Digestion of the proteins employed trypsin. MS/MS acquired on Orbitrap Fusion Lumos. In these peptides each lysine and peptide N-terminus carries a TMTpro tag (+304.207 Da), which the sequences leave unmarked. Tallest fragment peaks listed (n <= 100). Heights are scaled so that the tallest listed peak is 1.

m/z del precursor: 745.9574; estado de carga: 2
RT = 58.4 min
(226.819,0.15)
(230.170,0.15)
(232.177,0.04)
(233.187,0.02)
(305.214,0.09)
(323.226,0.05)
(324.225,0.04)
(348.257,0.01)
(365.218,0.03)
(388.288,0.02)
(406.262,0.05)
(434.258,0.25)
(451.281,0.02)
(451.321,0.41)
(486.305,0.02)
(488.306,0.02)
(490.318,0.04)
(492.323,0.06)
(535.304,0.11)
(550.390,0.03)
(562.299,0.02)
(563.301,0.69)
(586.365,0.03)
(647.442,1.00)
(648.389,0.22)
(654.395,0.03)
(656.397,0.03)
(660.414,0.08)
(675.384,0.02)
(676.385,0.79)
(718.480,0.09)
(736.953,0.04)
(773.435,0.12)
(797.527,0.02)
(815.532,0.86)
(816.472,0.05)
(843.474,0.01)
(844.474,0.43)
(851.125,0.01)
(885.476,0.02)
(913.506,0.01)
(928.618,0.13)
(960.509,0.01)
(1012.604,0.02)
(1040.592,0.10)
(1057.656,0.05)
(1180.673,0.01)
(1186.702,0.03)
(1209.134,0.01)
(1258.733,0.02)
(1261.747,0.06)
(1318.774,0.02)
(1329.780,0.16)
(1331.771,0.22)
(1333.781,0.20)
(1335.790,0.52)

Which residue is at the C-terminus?
K, that is, lysine.

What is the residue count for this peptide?
A total of 8 residues.

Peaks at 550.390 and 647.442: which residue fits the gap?
Observed 97.052, residue mass 97.053, matched to proline (P).

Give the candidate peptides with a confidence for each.
EELPAPVK
How sure: 99%
Other candidates: none in contention

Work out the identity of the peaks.
451.32 (y1 +K), 550.39 (y2 +V), 647.44 (y3 +P), 718.48 (y4 +A), 815.53 (y5 +P), 928.62 (y6 +L), 1057.66 (y7 +E), 434.26 (b1 +E), 563.30 (b2 +E), 676.39 (b3 +L), 773.44 (b4 +P), 844.47 (b5 +A), 1040.59 (b7 +PV), 406.26 (a1), 535.30 (a2), 648.39 (a3), 1012.60 (a7), 736.95 (p-H2O++), 365.22 (internal-PAPV), 305.21 (tag ion)